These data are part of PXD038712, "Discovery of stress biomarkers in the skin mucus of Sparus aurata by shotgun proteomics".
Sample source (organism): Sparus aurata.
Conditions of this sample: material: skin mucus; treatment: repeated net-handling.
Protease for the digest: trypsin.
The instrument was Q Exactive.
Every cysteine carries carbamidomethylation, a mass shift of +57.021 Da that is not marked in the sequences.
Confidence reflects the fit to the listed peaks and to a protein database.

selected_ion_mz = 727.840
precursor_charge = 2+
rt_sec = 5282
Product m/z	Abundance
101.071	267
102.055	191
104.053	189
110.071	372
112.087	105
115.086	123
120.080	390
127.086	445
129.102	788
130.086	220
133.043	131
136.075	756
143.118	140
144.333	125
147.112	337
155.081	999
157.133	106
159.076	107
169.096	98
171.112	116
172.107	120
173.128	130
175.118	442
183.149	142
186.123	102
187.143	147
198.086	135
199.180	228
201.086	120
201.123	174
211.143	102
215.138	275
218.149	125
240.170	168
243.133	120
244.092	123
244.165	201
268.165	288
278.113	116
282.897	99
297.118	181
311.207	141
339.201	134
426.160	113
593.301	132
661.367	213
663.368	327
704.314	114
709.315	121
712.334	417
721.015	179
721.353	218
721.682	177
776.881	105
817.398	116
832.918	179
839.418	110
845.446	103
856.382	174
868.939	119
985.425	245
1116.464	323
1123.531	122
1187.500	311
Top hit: GPLAMEFCSSEVK
Estimated confidence: 0.90
Formula: C62H99N15O21S2
Bonds covered: 7 of 12
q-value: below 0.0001
Organism: Sparus aurata
Neutral mass: 1453.665 Da
Order not fixed by the main ion series: G1-P2, C8-V12
Peaks accounted for: 147.112 [y(1)], 709.315 [y(6)], 856.382 [y(7)], 985.425 [y(8)], 1116.464 [y(9)], 1187.500 [y(10)], 155.081 [b(2)], 268.165 [b(3)], 339.201 [b(4)], 129.102 [y(1)-H2O], 130.086 [y(1)-NH3], 127.086 [a(2)], 240.170 [a(3)], 311.207 [a(4)], 102.055 [imm. E], 104.053 [imm. M], 120.080 [imm. F], 133.043 [imm. C(cam)]